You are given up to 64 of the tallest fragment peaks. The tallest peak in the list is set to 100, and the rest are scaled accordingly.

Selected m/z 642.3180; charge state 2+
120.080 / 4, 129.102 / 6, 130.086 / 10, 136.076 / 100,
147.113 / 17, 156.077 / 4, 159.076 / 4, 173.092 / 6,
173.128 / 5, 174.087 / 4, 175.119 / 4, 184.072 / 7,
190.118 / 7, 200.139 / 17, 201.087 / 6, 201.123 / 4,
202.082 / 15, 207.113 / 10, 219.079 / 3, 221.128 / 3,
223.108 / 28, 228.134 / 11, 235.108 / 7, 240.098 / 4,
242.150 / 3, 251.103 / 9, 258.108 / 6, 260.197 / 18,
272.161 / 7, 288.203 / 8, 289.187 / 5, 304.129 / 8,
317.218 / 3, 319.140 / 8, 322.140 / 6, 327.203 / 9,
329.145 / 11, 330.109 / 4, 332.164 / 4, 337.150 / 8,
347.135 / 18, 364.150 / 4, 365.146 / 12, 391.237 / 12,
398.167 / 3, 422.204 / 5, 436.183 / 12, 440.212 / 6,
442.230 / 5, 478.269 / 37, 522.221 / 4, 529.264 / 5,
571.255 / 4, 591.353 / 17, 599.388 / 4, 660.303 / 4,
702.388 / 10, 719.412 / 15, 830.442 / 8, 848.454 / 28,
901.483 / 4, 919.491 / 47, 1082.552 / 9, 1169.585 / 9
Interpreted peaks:
147.113 y1
260.197 y2
391.237 y3
478.269 y4
591.353 y5
719.412 y6
848.454 y7
919.491 y8
1082.552 y9
1169.585 y10
202.082 b2
365.146 b3
436.183 b4
129.102 y1-18
130.086 y1-17
702.388 y6-17
830.442 y7-18
901.483 y8-18
184.072 b2-18
347.135 b3-18
174.087 a2
337.150 a3
173.092 int AE-28
173.128 int LS-28
201.087 int AE
201.123 int LS
207.113 int YA-28
219.079 int SM
223.108 int SY-28
235.108 int YA
240.098 int EQ-18
242.150 int QL
251.103 int SY
258.108 int EQ
304.129 int SYA-18
322.140 int SYA
329.145 int AEQ
332.164 int LSM
364.150 int YAE
442.230 int AEQL
136.076 Y immonium
Possible sequences:
  [+43.0058]-ASYAEQLSMLK (99%)
Molecular formula: C55H90N14O19S | Monoisotopic mass: 1282.6227 Da | Intensity explained: 81% | Bond coverage: 10 of 10 | Source protein: Nuclear mitotic apparatus protein 1 (NUMA1, Q14980) | Taxon: Homo sapiens | Order not shown by the fragments: none

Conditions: Species of origin: Homo sapiens. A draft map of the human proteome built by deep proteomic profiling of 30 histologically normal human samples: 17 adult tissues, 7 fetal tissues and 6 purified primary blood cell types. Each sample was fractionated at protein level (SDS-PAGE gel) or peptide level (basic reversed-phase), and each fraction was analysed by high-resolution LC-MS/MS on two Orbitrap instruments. Sample details: clinical group: histologically normal; time: adult; material: monocytes; extract: basic reversed-phase peptide fractionation; method: basic reversed-phase fractionation, LTQ Orbitrap Elite; fraction: 12. The digesting enzyme was trypsin. Fragmentation by HCD.